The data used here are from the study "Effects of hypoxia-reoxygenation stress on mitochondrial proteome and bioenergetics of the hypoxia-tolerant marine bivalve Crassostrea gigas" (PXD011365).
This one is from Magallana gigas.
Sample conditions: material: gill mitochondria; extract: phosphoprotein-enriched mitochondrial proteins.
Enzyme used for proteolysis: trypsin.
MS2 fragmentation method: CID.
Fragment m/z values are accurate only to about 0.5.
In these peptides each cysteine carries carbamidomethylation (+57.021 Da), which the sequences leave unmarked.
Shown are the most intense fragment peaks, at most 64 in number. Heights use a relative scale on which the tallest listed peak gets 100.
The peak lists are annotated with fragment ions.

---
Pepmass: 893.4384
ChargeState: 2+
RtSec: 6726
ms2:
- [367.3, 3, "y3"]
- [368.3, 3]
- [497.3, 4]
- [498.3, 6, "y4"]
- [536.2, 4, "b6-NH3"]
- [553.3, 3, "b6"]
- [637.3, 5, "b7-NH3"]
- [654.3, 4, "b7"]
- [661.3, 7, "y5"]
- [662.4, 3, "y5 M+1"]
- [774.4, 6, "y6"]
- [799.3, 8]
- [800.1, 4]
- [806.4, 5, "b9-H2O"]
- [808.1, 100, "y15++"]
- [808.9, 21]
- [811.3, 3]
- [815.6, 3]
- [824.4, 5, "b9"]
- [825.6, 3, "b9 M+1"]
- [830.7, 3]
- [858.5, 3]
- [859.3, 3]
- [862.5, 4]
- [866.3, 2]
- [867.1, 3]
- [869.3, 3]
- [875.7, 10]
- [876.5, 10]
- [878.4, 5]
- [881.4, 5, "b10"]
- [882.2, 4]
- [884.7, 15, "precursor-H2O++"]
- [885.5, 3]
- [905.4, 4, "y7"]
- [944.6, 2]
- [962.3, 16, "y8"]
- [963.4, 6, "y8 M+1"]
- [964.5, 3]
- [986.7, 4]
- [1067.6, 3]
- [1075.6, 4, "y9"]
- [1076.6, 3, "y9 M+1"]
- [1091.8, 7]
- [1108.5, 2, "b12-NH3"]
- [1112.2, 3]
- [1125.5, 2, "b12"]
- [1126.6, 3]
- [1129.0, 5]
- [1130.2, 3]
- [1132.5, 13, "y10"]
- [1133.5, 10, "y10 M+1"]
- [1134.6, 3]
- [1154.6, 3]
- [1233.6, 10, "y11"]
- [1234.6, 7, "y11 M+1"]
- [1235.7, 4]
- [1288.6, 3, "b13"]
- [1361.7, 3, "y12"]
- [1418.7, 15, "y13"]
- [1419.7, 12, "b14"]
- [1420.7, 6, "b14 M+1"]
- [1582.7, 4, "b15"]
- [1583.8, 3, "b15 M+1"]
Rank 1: GNPVGQTGLGMLYMYGK (confidence 99%)
Formula: C79H124N20O23S2 | Theoretical neutral mass: 1784.8590 Da | Mass error: +1.8 ppm | Intensity explained: 69% | Neutral mass: 1784.862 Da